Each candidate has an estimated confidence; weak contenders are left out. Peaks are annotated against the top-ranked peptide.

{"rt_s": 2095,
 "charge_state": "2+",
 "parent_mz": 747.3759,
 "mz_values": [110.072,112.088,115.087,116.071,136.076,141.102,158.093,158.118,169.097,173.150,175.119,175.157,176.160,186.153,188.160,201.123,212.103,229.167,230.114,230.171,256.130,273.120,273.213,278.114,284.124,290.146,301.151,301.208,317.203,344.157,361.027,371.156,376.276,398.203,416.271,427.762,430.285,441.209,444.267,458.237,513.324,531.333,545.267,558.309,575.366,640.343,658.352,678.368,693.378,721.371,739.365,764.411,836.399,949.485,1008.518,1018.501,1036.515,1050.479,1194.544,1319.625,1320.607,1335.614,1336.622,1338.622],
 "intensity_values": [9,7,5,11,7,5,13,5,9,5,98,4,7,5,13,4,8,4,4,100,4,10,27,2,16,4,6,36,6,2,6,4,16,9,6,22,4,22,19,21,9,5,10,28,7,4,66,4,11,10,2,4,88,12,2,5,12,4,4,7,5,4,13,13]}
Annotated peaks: 230.17: whole tag; 175.12: y1; 836.40: b5; 658.35: y6; 301.21: b1; 558.31: b3; 273.21: a1; 441.21: y4-NH3; 458.24: y4; 444.27: b2; 284.12: internal PAD; 158.09: y1-NH3; 949.49: b6; 1036.52: b7; 693.38: a4; 273.12: y2-NH3; 721.37: b4; 545.27: y5; 169.10: internal PA; 1319.63: b10; 136.08: imm Y; 112.09: imm R-NH3; 416.27: a2; 141.10: internal PA-CO; 1018.50: b7-H2O; 201.12: internal IS; 290.15: y2; 256.13: internal SPA; 1050.48: y9; 640.34: y6-H2O; 371.16: internal SPAD; 344.16: y3-NH3; 278.11: internal NY; 1008.52: a7
Match: [TMT6plex]-AE[Methyl]NYDISPADR
Match confidence: 0.90
PTMs: a TMT 6/10/11-plex tag on the N-terminus and methylation on E2; Molecular formula: C61[13C]4H101N16[15N]O23; Calculated mass: 1492.7361 Da; Matched intensity: 76%; Bonds covered: 9 of 10; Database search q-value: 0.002; Precursor neutral mass: 1492.737 Da

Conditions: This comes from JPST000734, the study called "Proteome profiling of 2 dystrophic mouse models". Organism: Mus musculus. The digest was prepared with trypsin. Fragment spectra were generated by HCD and measured on Q Exactive.